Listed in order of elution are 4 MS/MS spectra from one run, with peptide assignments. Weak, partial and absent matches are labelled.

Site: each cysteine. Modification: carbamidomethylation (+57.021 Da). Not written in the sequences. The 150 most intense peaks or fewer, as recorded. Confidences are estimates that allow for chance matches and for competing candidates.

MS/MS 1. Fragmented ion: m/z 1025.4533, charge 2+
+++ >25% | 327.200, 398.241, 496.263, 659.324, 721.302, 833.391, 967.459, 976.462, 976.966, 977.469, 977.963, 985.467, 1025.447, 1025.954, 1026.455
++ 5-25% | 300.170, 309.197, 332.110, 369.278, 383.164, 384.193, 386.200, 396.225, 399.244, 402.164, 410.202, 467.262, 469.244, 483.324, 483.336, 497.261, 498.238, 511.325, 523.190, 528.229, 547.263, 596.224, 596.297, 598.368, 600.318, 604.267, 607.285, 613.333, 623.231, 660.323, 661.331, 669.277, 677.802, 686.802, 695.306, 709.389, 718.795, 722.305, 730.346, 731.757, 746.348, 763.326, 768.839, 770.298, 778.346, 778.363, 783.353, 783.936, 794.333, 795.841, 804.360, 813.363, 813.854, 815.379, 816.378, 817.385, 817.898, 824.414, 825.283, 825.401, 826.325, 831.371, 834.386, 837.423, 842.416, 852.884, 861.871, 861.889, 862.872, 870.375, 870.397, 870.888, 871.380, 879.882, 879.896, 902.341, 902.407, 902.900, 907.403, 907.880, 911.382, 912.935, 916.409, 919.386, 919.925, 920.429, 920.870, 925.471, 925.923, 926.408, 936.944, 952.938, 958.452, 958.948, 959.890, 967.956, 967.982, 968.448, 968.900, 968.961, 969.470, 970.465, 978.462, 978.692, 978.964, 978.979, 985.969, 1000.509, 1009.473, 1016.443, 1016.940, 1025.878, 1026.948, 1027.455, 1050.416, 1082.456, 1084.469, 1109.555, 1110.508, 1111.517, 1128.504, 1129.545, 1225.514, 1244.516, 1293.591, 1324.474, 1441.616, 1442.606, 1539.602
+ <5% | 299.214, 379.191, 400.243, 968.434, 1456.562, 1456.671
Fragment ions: 496.263 is y4; 659.324 is y5; 826.325 is y6; 1050.416 is y8; 1539.602 is y13; 770.298 is y13 2+; 919.386 is y16 2+; 968.900 is y17 2+; 327.200 is b3; 398.241 is b4; 511.325 is b5; 598.368 is b6; 842.416 is b8; 1000.509 is b10; 815.379 is y7-H3PO4; 1009.473 is y9-H3PO4; 1110.508 is y10-H3PO4; 596.224 is y10-NH3 2+; 1225.514 is y11-H3PO4; 677.802 is y12-H3PO4 2+; 1441.616 is y13-H3PO4; 721.302 is y13-H3PO4 2+; 813.363 is y15-H3PO4 2+; 870.397 is y16-H3PO4 2+; 919.925 is y17-H3PO4 2+; 959.890 is y17-H2O 2+; 309.197 is b3-H2O; 709.389 is b7-H2O; 824.414 is b8-H2O; 825.401 is b8-NH3; 925.471 is b9-H2O; 1293.591 is b13-H3PO4; 1456.671 is b14-H3PO4; 768.839 is b14-H2O 2+; 976.462 is precursor-H3PO4 2+; 1016.443 is precursor-H2O 2+; 1016.940 is precursor-NH3 2+; 332.110 is SED internal; 399.244 is b4 13C; 660.323 is y5 13C; 661.331 is y5 13C2; 816.378 is y7-H3PO4 13C; 817.385 is y7-H3PO4 13C2; 920.429 is y17-H3PO4 2+ 13C; 976.966 is precursor-H3PO4 2+ 13C; 977.469 is precursor-H3PO4 2+ 13C2; 977.963 is precursor-H3PO4 2+ 13C3; 1111.517 is y10-H3PO4 13C
Sequence: LVNALSEDTGHSS[Phospho]YPSHR
Estimated probability: 70%
Alternative assignments: LVNALSEDT[Phospho]GHSSYPSHR - 15%; LVNALSEDTGHS[Phospho]SYPSHR - 10%
Too few site-determining ions to place the modification firmly.
Source protein: Chemerin-like receptor 1 (CMKLR1, Q99788) | Location: 334-351 | Species: Homo sapiens

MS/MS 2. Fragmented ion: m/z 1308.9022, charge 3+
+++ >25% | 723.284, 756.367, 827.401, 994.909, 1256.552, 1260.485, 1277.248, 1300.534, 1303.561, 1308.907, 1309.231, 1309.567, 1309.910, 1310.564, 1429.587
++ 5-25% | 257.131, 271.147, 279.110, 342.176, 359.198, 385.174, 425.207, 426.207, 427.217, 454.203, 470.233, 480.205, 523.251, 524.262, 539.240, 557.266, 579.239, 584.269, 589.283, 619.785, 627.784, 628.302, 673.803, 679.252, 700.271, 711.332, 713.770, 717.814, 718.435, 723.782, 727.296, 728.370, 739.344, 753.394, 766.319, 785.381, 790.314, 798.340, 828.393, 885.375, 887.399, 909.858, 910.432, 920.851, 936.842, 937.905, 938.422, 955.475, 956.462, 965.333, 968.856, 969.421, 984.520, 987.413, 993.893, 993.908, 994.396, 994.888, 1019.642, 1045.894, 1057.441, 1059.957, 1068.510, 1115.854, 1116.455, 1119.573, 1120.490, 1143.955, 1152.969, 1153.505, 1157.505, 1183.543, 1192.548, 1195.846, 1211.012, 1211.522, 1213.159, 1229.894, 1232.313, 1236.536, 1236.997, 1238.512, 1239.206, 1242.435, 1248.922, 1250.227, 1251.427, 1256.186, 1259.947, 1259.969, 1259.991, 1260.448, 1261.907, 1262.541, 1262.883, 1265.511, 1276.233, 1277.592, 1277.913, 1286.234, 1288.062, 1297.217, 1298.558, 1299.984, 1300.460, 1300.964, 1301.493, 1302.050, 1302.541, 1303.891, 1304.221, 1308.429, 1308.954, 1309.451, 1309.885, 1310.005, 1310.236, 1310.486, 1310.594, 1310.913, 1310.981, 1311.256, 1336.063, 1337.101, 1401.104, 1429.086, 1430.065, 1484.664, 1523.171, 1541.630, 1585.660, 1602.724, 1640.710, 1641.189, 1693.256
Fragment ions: 798.340 is y6; 965.333 is y7; 909.858 is y16 2+; 993.908 is y18 2+; 1300.534 is y25 2+; 1336.063 is y26 2+; 1429.086 is y28 2+; 342.176 is b5; 470.233 is b6; 628.302 is b8; 756.367 is b9; 827.401 is b10; 955.475 is b11; 673.803 is y12-H3PO4 2+; 713.770 is y12-H2O 2+; 1059.957 is y20-H3PO4 2+; 1143.955 is y21-NH3 2+; 1640.710 is y32-NH3 2+; 523.251 is b7-H2O; 739.344 is b9-NH3; 938.422 is b11-NH3; 728.370 is a9; 1276.233 is precursor-H3PO4 3+; 1308.907 is precursor 3+; 1309.231 is precursor 3+ 13C; 1309.567 is precursor 3+ 13C2; 1309.910 is precursor 3+ 13C3; 1429.587 is y28 2+ 13C
Sequence: AAAGAQASQAQLGEAAGPASETPAGTESPHSSAS[Phospho]PCQEHK
Estimated probability: 35%
Alternative assignments: AAAGAQASQAQLGEAAGPASETPAGTES[Phospho]PHSSASPCQEHK - 15%
Too few site-determining ions to place the modification firmly.

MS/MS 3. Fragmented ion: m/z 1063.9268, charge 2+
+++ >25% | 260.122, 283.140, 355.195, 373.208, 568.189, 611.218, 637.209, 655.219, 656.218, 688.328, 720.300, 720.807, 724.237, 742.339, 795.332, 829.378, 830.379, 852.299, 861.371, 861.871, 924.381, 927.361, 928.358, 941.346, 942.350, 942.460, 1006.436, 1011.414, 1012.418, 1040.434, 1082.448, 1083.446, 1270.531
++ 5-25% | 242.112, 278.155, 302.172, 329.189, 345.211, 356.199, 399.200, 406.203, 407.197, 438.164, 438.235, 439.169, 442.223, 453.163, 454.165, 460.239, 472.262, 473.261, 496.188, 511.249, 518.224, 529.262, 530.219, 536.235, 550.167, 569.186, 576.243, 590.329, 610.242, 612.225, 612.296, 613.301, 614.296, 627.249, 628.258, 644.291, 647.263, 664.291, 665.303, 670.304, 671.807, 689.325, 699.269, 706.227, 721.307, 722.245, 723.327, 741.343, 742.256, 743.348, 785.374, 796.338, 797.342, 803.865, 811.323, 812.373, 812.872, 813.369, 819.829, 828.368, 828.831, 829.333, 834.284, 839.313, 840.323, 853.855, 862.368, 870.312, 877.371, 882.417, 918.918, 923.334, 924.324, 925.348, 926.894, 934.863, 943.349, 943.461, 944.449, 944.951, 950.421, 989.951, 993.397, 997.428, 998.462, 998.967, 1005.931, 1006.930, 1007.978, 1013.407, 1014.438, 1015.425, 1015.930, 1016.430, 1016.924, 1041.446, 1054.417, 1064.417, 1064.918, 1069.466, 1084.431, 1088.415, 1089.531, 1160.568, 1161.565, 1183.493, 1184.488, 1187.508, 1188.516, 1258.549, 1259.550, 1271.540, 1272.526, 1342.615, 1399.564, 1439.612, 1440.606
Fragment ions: 278.155 is y2; 407.197 is y3; 536.235 is y4; 664.291 is y5; 795.332 is y6; 924.381 is y7; 1011.414 is y8; 1082.448 is y9; 1183.493 is y10; 1270.531 is y11; 1399.564 is y12; 260.122 is b3; 373.208 is b4; 460.239 is b5; 627.249 is b6; 518.224 is y4-H2O; 647.263 is y5-NH3; 993.397 is y8-H2O; 828.831 is y15-H3PO4 2+; 925.348 is y16-H2O 2+; 242.112 is b3-H2O; 355.195 is b4-H2O; 442.223 is b5-H2O; 529.262 is b6-H3PO4; 839.313 is b8-H2O; 345.211 is a4; 302.172 is TLS internal; 356.199 is b4-H2O 13C; 796.338 is y6 13C; 797.342 is y6 13C2; 829.333 is y15-H3PO4 2+ 13C; 1012.418 is y8 13C; 1083.446 is y9 13C; 1184.488 is y10 13C; 1271.540 is y11 13C
Sequence: SATLSS[Phospho]TESTASEMQEEMK
Estimated probability: 85%
Alternative assignments: SATLSST[Phospho]ESTASEMQEEMK - 5%; SATLS[Phospho]STESTASEMQEEMK - 5%
Too few site-determining ions to place the modification firmly.
Chemical formula: C80H136N21O40PS2 | Theoretical neutral mass: 2125.8432 Da | Mass error: -2.0 ppm | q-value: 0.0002 | Source protein: A-kinase anchor protein 12 (AKAP12, Q02952) | Location: 640-658 | Species: Homo sapiens

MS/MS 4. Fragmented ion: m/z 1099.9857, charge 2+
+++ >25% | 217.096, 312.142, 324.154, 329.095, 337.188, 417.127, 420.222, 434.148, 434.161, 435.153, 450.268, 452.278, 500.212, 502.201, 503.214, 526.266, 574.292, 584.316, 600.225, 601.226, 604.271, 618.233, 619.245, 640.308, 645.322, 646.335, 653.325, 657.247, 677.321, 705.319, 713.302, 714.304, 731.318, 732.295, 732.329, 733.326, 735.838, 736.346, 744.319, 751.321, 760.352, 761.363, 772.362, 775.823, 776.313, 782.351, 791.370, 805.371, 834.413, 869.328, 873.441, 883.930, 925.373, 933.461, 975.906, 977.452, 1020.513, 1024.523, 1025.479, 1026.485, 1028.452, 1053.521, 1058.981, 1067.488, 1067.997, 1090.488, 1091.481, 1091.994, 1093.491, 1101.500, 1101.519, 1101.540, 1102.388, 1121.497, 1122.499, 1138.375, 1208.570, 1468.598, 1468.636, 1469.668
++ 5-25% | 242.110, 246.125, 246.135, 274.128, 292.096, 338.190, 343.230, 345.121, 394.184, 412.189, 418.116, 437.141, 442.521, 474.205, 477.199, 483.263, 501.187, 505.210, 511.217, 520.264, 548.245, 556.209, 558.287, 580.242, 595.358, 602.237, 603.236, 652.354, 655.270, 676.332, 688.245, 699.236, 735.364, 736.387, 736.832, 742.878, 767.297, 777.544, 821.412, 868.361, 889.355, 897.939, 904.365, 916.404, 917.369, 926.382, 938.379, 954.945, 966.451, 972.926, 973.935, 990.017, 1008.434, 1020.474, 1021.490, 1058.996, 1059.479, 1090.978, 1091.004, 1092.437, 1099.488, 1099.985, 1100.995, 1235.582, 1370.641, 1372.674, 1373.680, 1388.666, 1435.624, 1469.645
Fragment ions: 751.321 is y6; 925.373 is y8; 1121.497 is y10; 1468.636 is y13; 791.370 is y14 2+; 434.148 is b3; 618.233 is b5; 731.318 is b6; 653.325 is y6-H3PO4; 1370.641 is y13-H3PO4; 782.351 is y14-H2O 2+; 834.413 is y16-H3PO4 2+; 600.225 is b5-H2O; 713.302 is b6-H2O; 246.125 is a2; 1091.481 is precursor-NH3 2+; 1099.985 is precursor 2+; 601.226 is b5-H2O 13C; 926.382 is y8 13C; 1122.499 is y10 13C; 1469.645 is y13 13C
Sequence: CICPSLPYSPVSSPQSS[Phospho]PR
Estimated probability: 70%
Alternative assignments: CICPSLPYSPVSSPQS[Phospho]SPR - 20%
Too few site-determining ions to place the modification firmly.
Source protein: Calcium/calmodulin-dependent protein kinase kinase 2 (CAMKK2, Q96RR4) | Location: 121-139 | Species: Homo sapiens
Probable second peptide in the scan: M[Oxidation]PPYDEQTQAFIDAAQEAR [z=2] - 505.210 is b4; 574.292 is y5; 760.352 is y7; 873.441 is y8; 1020.513 is y9

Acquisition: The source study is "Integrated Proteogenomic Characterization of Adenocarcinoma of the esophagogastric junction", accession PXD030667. Sample origin: Homo sapiens. Protease used: trypsin. The mass spectrometer was autoflex.